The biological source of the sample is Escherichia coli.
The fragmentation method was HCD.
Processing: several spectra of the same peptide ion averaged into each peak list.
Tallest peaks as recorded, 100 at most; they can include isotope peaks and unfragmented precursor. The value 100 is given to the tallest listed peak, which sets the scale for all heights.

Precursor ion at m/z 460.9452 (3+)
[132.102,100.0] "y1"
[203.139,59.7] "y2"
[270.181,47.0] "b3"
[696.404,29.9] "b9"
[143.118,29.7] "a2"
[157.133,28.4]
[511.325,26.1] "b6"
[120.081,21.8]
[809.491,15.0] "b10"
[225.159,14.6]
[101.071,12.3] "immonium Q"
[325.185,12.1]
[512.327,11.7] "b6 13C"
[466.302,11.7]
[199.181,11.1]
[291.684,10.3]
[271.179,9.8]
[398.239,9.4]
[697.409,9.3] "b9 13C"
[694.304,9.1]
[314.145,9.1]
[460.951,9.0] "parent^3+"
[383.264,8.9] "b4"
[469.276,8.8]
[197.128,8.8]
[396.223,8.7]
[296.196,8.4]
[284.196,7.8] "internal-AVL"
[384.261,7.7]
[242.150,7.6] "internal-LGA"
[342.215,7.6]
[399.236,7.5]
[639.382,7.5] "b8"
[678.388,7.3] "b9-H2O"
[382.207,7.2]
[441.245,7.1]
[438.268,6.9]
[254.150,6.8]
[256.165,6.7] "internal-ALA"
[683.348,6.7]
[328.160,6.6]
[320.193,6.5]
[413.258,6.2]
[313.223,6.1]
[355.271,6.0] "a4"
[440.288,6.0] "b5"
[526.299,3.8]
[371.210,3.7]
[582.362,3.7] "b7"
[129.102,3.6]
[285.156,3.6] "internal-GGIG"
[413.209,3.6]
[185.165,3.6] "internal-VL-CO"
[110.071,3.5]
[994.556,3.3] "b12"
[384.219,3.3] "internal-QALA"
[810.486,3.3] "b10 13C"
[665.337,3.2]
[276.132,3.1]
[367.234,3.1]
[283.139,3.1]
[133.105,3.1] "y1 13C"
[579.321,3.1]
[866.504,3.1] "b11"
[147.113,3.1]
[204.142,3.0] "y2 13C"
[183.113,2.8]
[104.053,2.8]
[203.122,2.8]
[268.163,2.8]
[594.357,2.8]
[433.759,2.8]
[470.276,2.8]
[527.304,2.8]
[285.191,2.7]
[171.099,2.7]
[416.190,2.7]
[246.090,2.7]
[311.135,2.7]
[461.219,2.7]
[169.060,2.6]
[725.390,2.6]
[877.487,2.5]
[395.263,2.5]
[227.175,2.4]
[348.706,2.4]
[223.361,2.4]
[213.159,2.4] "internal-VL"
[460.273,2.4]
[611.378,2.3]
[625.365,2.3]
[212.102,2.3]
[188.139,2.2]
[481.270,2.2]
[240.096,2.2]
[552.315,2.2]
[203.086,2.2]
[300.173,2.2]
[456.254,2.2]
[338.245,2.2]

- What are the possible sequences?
  VAVLGAAGGIGQALAL (near certain)

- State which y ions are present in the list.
  y1 and y2.

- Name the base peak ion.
  m/z 132.102 is identified as y1, representing the last residue (L), charge 1+.